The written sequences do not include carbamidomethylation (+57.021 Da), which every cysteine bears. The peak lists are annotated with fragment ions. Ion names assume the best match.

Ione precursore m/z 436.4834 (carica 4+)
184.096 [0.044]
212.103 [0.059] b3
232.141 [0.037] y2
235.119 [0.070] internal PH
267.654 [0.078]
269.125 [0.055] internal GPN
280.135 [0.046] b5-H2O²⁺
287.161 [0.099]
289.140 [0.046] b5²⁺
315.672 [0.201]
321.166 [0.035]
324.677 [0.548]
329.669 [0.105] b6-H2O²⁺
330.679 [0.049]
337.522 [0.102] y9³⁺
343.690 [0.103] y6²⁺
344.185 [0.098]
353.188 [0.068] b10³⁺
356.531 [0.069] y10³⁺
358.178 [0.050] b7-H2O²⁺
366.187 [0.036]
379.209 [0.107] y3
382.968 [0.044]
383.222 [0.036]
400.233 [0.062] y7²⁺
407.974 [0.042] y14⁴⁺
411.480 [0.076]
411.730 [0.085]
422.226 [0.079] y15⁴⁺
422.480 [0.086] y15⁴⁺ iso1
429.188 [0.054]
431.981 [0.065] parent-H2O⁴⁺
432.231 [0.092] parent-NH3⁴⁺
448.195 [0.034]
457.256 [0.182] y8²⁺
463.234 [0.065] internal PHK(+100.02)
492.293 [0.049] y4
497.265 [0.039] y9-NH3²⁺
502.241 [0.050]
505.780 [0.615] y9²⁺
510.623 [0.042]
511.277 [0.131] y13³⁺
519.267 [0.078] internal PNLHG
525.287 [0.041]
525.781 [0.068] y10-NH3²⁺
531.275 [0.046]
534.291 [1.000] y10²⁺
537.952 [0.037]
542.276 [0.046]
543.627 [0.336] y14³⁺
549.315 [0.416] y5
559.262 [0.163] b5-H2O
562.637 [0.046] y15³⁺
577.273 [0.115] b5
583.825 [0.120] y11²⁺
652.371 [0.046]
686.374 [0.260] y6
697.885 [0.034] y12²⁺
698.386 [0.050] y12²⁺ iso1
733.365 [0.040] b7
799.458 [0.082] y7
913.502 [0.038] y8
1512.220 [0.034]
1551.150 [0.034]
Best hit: GGPHK(+100.02)VGPNLHGIFGR - very strong, 99%
Mods: succinylation on K5 | Molecular formula: C78H119N25O21 | Monoisotopic mass: 1741.9012 Da | Precursor error: +1.9 ppm | Share of listed intensity explained: 74% | Backbone bonds with an ion: 14 of 15 | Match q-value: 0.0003 | Protein: Cytochrome c isoform 1 (CYC1, P00044) | Protein positions: 29-44 | Taxon: Saccharomyces cerevisiae | Neutral mass: 1741.904 Da | Order taken from the database: G15-R16

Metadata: Sample organism: Saccharomyces cerevisiae. Recorded for this sample: material: mitochondria (mitoplasts); genotype: wild type; extract: anti-succinyllysine enrichment. Peptides were produced with trypsin as the protease. Peptides were fragmented with HCD and the spectra were recorded on LTQ Orbitrap Elite.